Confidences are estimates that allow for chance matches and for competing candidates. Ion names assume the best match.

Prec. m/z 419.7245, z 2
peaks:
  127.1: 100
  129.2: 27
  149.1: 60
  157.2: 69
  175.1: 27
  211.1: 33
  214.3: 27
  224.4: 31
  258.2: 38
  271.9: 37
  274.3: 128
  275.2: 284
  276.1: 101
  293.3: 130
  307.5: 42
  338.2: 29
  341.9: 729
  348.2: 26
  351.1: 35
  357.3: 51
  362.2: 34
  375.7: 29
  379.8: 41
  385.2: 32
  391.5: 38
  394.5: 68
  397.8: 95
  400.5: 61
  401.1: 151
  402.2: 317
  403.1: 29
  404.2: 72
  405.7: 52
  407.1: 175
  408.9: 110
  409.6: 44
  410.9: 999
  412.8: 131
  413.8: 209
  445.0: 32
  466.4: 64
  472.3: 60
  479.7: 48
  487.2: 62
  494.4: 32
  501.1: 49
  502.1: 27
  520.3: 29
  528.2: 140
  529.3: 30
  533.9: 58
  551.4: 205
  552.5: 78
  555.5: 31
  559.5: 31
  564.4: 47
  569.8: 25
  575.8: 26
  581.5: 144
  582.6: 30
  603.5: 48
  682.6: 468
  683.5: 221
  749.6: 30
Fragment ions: y1 +R (175.1) | y2 +Y (338.2) | y3 +K (466.4) | y4 +D (581.5) | y5 +T (682.6) | y5^2 (341.9) | b3 +GVT (258.2) | y4-NH3 (564.4) | a2 (129.2) | prec-H2O^2 (410.9) | y4 M+1 (582.6) | y5 M+1 (683.5)
Sequences that fit:
1. GVTDKYR: 99%
Modifications: none
Mass error: -0.0 ppm
Bonds covered: 5 of 6
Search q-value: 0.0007
Order not fixed by the main ion series: G1-V2

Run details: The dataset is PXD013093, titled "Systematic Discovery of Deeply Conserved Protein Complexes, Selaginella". organism=Selaginella moellendorffii. Conditions of this sample: run type: fraction series; material: green tissue; extract: native protein extract, size exclusion chromatography; fraction: SEC fraction 26. Peptides were generated by digestion with trypsin. Instrument of acquisition: Orbitrap Fusion Lumos. Fragment masses are of low resolution, good to about 0.5 m/z.